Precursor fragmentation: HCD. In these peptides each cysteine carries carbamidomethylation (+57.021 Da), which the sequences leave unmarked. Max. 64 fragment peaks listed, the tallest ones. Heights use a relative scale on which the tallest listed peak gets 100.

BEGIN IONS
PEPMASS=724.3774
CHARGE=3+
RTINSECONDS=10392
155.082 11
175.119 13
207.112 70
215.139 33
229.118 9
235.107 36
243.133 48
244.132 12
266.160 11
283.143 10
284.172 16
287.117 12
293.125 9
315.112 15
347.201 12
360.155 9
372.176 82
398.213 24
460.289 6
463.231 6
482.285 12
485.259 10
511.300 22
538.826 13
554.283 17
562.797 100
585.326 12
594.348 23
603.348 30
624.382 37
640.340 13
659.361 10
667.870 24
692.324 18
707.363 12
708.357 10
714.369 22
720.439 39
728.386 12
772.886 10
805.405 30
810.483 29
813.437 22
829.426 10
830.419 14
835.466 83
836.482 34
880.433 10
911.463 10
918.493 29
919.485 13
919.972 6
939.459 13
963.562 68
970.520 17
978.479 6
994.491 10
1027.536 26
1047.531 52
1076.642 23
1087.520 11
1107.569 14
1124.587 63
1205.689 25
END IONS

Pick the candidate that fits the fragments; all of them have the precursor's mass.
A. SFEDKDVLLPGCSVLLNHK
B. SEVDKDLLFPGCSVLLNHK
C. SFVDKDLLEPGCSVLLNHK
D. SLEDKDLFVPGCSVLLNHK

The answer is C. Series b and y, matched ions: 11 for A, 10 for B, 15 for C and 10 for D.

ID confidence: firm
Assignments: 155.082 is internal PG | 207.112 is a_2 | 215.139 is internal LE-CO | 229.118 is internal DL | 235.107 is b_2 | 243.133 is internal LE | 266.160 is y_2-H2O | 284.172 is y_2 | 315.112 is internal PGC | 398.213 is y_3 | 511.300 is y_4 | 554.283 is y_10-NH3 2+ | 562.797 is y_10 2+ | 624.382 is y_5 | 692.324 is b_6 | 805.405 is b_7 | 810.483 is y_7 | 918.493 is b_8 | 919.485 is y_16 2+ | 970.520 is y_8 | 1027.536 is y_9 | 1047.531 is b_9 | 1107.569 is y_10-NH3 | 1124.587 is y_10